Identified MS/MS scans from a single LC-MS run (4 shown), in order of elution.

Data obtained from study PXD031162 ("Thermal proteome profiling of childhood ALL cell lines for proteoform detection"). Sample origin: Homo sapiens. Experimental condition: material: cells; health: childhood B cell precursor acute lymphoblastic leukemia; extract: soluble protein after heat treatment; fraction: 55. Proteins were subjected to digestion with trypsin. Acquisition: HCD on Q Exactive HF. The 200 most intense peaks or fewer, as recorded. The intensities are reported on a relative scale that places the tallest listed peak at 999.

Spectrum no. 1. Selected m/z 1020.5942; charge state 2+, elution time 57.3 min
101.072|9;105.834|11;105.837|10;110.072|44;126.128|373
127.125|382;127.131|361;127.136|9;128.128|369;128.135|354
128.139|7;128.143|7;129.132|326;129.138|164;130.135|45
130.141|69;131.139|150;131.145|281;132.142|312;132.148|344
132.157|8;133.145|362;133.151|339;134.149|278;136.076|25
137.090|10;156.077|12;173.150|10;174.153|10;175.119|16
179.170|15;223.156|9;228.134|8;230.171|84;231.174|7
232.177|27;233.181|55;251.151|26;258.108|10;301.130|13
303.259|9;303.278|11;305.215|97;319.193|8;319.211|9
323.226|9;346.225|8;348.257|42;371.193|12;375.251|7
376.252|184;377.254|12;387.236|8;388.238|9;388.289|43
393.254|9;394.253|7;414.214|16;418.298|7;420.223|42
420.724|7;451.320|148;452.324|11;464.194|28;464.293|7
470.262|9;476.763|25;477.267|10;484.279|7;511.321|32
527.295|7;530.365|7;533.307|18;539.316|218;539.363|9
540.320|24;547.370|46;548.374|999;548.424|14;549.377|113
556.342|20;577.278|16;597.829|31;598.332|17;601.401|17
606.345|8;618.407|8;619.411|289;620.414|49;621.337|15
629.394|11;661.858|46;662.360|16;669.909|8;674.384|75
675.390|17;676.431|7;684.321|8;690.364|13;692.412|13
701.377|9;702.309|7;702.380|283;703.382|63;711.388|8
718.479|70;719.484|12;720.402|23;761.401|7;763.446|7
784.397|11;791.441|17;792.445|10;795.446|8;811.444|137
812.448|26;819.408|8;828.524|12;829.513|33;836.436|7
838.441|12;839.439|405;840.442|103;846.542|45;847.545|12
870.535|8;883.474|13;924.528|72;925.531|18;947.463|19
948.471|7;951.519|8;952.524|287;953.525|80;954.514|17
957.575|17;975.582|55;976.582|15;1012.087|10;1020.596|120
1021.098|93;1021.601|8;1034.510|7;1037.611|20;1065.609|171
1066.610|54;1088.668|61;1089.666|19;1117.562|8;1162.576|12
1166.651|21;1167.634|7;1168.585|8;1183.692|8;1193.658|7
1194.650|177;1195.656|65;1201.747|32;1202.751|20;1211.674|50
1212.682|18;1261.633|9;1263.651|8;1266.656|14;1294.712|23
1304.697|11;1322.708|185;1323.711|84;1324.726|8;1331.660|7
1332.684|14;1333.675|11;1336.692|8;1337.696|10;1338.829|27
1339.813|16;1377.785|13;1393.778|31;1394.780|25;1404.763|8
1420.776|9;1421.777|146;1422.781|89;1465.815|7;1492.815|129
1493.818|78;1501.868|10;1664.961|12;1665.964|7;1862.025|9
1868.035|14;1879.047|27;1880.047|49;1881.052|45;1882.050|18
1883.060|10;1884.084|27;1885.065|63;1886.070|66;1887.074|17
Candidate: [+304.2071]-AYYHLLEQVAPK[+304.2071], probability 99%
Modifications: a TMTpro tag on the N-terminus and a TMTpro tag on K12
Elemental formula: C84[13C]14H152N18[15N]4O24
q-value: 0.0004
Species: Homo sapiens
Neutral mass: 2039.174 Da
Matched peaks: 451.320 -> y1; 548.374 -> y2; 619.411 -> y3; 718.479 -> y4; 846.542 -> y5; 975.582 -> y6; 1088.668 -> y7; 1201.747 -> y8; 669.909 -> y9²⁺; 1501.868 -> y10; 376.252 -> b1; 539.316 -> b2; 702.380 -> b3; 839.439 -> b4; 952.524 -> b5; 1065.609 -> b6; 533.307 -> b6²⁺; 1194.650 -> b7; 597.829 -> b7²⁺; 1322.708 -> b8; 661.858 -> b8²⁺; 1421.777 -> b9; 711.388 -> b9²⁺; 1492.815 -> b10; 530.365 -> y2-H2O; 601.401 -> y3-H2O; 829.513 -> y5-NH3; 957.575 -> y6-H2O; 1304.697 -> b8-H2O; 1404.763 -> b9-NH3; 348.257 -> a1; 511.321 -> a2; 674.384 -> a3; 811.444 -> a4; 924.528 -> a5; 1037.611 -> a6; 1166.651 -> a7; 1294.712 -> a8; 1393.778 -> a9; 1012.087 -> precursor-NH3²⁺; 1020.596 -> precursor²⁺; 223.156 -> int HL-CO; 228.134 -> int QV; 251.151 -> int HL; 258.108 -> int EQ; 301.130 -> int YH; 371.193 -> int LEQ; 414.214 -> int YHL; 464.194 -> int YYH; 470.262 -> int LEQV; 484.279 -> int LLEQ; 527.295 -> int YHLL; 577.278 -> int YYHL; 101.072 -> Q immonium; 110.072 -> H immonium; 136.076 -> Y immonium; 305.215 -> whole tag; 126.128 -> reporter; 127.125 -> reporter; 127.131 -> reporter; 127.136 -> reporter; 128.128 -> reporter; 128.135 -> reporter; 128.139 -> reporter; 128.143 -> reporter; 129.132 -> reporter; 129.138 -> reporter; 130.135 -> reporter; 130.141 -> reporter; 131.139 -> reporter; 131.145 -> reporter; 132.142 -> reporter; 132.148 -> reporter; 133.145 -> reporter; 133.151 -> reporter; 134.149 -> reporter; 377.254 -> b1 13C; 452.324 -> y1 13C; 540.320 -> b2 13C; 549.377 -> y2 13C; 598.332 -> b7²⁺ 13C; 620.414 -> y3 13C; 662.360 -> b8²⁺ 13C; 675.390 -> a3 13C; 703.382 -> b3 13C; 719.484 -> y4 13C; 812.448 -> a4 13C; 840.442 -> b4 13C; 847.545 -> y5 13C; 925.531 -> a5 13C; 953.525 -> b5 13C; 976.582 -> y6 13C; 1021.098 -> precursor²⁺ 13C; 1021.601 -> precursor²⁺ 13C2; 1066.610 -> b6 13C; 1089.666 -> y7 13C; 1195.656 -> b7 13C; 1202.751 -> y8 13C; 1323.711 -> b8 13C; 1324.726 -> b8 13C2; 1394.780 -> a9 13C; 1422.781 -> b9 13C; 1493.818 -> b10 13C

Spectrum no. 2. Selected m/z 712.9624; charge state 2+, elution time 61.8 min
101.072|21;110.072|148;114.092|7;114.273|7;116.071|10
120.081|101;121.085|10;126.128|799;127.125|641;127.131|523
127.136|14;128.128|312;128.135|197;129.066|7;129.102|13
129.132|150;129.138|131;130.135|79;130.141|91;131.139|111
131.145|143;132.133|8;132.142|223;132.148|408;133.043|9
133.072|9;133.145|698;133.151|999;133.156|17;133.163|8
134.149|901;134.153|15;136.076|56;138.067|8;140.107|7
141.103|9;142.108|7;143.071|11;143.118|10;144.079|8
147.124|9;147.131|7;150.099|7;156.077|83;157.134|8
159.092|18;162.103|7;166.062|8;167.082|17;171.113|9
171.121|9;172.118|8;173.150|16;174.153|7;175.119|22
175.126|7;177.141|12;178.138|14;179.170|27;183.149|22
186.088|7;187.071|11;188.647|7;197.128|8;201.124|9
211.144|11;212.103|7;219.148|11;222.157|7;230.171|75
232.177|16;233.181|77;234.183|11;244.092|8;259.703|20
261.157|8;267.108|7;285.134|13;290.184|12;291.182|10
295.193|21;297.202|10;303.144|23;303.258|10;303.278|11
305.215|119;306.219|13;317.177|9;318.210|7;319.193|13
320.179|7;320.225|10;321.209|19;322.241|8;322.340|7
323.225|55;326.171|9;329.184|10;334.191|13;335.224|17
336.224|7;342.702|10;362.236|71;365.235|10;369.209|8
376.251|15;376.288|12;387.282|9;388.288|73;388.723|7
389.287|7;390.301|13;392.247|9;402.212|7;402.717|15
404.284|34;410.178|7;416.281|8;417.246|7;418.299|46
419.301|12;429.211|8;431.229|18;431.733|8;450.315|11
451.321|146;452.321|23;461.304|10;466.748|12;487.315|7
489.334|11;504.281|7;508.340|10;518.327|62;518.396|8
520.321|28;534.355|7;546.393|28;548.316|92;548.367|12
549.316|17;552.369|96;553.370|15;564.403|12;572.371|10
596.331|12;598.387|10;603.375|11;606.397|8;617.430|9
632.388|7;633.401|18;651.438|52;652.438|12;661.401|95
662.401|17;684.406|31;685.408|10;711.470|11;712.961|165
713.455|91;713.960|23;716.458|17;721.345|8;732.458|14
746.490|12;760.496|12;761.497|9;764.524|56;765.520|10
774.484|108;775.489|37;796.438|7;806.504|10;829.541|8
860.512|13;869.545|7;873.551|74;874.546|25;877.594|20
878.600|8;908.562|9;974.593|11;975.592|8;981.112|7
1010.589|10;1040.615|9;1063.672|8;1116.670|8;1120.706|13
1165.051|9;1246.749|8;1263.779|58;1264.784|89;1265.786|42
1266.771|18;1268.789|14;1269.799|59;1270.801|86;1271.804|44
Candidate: [+304.2071]-GWILVTK[+304.2071], probability 99%
Modifications: a TMTpro tag on the N-terminus and a TMTpro tag on K7
Elemental formula: C56[13C]14H115N11[15N]4O15
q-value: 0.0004
Species: Homo sapiens
Neutral mass: 1423.910 Da
Matched peaks: 451.321 -> y1; 552.369 -> y2; 651.438 -> y3; 764.524 -> y4; 362.236 -> b1; 548.316 -> b2; 661.401 -> b3; 774.484 -> b4; 873.551 -> b5; 974.593 -> b6; 534.355 -> y2-H2O; 520.321 -> a2; 633.401 -> a3; 746.490 -> a4; 712.961 -> precursor²⁺; 159.092 -> W immonium; 305.215 -> whole tag; 126.128 -> reporter; 127.125 -> reporter; 127.131 -> reporter; 127.136 -> reporter; 128.128 -> reporter; 128.135 -> reporter; 129.132 -> reporter; 129.138 -> reporter; 130.135 -> reporter; 130.141 -> reporter; 131.139 -> reporter; 131.145 -> reporter; 132.133 -> reporter; 132.142 -> reporter; 132.148 -> reporter; 133.145 -> reporter; 133.151 -> reporter; 133.156 -> reporter; 134.149 -> reporter; 134.153 -> reporter; 306.219 -> whole tag 13C; 452.321 -> y1 13C; 549.316 -> b2 13C; 553.370 -> y2 13C; 652.438 -> y3 13C; 662.401 -> b3 13C; 775.489 -> b4 13C; 975.592 -> b6 13C

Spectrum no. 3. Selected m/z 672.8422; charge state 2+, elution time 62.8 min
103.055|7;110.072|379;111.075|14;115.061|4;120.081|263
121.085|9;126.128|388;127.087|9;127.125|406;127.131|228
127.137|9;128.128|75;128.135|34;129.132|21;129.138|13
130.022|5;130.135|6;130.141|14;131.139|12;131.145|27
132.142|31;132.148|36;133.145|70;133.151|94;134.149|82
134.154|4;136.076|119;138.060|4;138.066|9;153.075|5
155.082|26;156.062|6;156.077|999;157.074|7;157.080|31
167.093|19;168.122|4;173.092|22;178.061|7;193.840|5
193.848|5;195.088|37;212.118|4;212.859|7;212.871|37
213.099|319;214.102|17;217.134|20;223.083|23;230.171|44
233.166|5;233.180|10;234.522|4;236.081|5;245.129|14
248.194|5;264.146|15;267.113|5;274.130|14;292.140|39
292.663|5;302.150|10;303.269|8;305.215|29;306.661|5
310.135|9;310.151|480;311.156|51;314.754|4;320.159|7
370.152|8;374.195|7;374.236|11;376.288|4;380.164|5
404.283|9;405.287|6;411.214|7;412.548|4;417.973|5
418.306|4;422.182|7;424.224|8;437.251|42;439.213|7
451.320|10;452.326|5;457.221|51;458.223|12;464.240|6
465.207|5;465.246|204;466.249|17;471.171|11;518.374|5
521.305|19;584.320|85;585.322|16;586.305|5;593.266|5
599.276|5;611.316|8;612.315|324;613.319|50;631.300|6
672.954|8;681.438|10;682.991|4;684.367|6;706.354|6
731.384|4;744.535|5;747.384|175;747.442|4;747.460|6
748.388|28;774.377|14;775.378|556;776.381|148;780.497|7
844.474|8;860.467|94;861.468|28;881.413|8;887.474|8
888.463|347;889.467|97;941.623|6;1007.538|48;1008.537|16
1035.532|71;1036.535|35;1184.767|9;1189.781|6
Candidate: [+304.2071]-C[+57.0215]FYLFPGH, probability 99%
Modifications: a TMTpro tag on the N-terminus and carbamidomethylation on C1
Elemental formula: C59[13C]7H90N12[15N]2O14S
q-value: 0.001
Species: Homo sapiens
Neutral mass: 1343.670 Da
Matched peaks: 156.077 -> y1; 213.099 -> y2; 310.151 -> y3; 457.221 -> y4; 465.246 -> b1; 612.315 -> b2; 775.378 -> b3; 888.463 -> b4; 1035.532 -> b5; 138.066 -> y1-H2O; 195.088 -> y2-H2O; 292.140 -> y3-H2O; 439.213 -> y4-H2O; 437.251 -> a1; 584.320 -> a2; 747.384 -> a3; 860.467 -> a4; 1007.538 -> a5; 127.087 -> int PG-CO; 155.082 -> int PG; 217.134 -> int FP-CO; 245.129 -> int FP; 302.150 -> int FPG; 424.224 -> int FYL; 110.072 -> H immonium; 120.081 -> F immonium; 136.076 -> Y immonium; 305.215 -> whole tag; 126.128 -> reporter; 127.125 -> reporter; 127.131 -> reporter; 127.137 -> reporter; 128.128 -> reporter; 128.135 -> reporter; 129.132 -> reporter; 129.138 -> reporter; 130.135 -> reporter; 130.141 -> reporter; 131.139 -> reporter; 131.145 -> reporter; 132.142 -> reporter; 132.148 -> reporter; 133.145 -> reporter; 133.151 -> reporter; 134.149 -> reporter; 134.154 -> reporter; 111.075 -> H immonium 13C; 121.085 -> F immonium 13C; 157.080 -> y1 13C; 214.102 -> y2 13C; 311.156 -> y3 13C; 458.223 -> y4 13C; 466.249 -> b1 13C; 585.322 -> a2 13C; 613.319 -> b2 13C; 748.388 -> a3 13C; 776.381 -> b3 13C; 861.468 -> a4 13C; 889.467 -> b4 13C; 1008.537 -> a5 13C; 1036.535 -> b5 13C

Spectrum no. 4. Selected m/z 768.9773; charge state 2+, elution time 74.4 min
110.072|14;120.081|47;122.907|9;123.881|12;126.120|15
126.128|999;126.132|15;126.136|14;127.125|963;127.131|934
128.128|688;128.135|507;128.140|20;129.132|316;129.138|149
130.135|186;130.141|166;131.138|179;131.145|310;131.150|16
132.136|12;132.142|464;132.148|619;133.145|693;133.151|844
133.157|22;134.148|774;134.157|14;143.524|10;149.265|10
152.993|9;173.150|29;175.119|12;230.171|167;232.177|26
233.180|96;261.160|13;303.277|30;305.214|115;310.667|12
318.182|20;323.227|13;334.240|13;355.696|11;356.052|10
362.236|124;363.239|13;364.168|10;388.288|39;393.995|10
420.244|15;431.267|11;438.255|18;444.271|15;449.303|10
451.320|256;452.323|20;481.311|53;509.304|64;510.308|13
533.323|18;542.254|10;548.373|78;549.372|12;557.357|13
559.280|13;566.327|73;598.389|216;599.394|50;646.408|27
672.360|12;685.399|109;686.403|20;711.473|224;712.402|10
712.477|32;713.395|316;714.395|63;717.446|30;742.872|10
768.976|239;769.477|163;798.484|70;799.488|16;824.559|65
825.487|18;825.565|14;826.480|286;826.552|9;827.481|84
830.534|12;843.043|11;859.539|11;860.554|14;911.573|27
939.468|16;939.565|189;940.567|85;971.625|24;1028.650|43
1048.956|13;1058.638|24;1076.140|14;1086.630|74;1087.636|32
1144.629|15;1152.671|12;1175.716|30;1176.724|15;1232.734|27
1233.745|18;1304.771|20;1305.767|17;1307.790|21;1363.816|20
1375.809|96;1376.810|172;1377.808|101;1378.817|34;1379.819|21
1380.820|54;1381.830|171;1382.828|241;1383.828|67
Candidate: [+304.2071]-GFGFILFK[+304.2071], probability 99%
Modifications: a TMTpro tag on the N-terminus and a TMTpro tag on K8
Elemental formula: C65[13C]14H119N11[15N]4O15
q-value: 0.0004
Species: Homo sapiens
Neutral mass: 1535.940 Da
Matched peaks: 451.320 -> y1; 598.389 -> y2; 711.473 -> y3; 824.559 -> y4; 971.625 -> y5; 1028.650 -> y6; 1175.716 -> y7; 362.236 -> b1; 509.304 -> b2; 566.327 -> b3; 713.395 -> b4; 826.480 -> b5; 939.565 -> b6; 1086.630 -> b7; 334.240 -> a1; 481.311 -> a2; 685.399 -> a4; 798.484 -> a5; 911.573 -> a6; 1058.638 -> a7; 768.976 -> precursor²⁺; 261.160 -> int FI; 318.182 -> int GFI; 431.267 -> int GFIL; 120.081 -> F immonium; 305.214 -> whole tag; 126.120 -> reporter; 126.128 -> reporter; 126.132 -> reporter; 126.136 -> reporter; 127.125 -> reporter; 127.131 -> reporter; 128.128 -> reporter; 128.135 -> reporter; 128.140 -> reporter; 129.132 -> reporter; 129.138 -> reporter; 130.135 -> reporter; 130.141 -> reporter; 131.138 -> reporter; 131.145 -> reporter; 131.150 -> reporter; 132.136 -> reporter; 132.142 -> reporter; 132.148 -> reporter; 133.145 -> reporter; 133.151 -> reporter; 133.157 -> reporter; 134.148 -> reporter; 134.157 -> reporter; 363.239 -> b1 13C; 452.323 -> y1 13C; 510.308 -> b2 13C; 599.394 -> y2 13C; 686.403 -> a4 13C; 712.477 -> y3 13C; 714.395 -> b4 13C; 769.477 -> precursor²⁺ 13C; 799.488 -> a5 13C; 825.565 -> y4 13C; 827.481 -> b5 13C; 940.567 -> b6 13C; 1087.636 -> b7 13C; 1176.724 -> y7 13C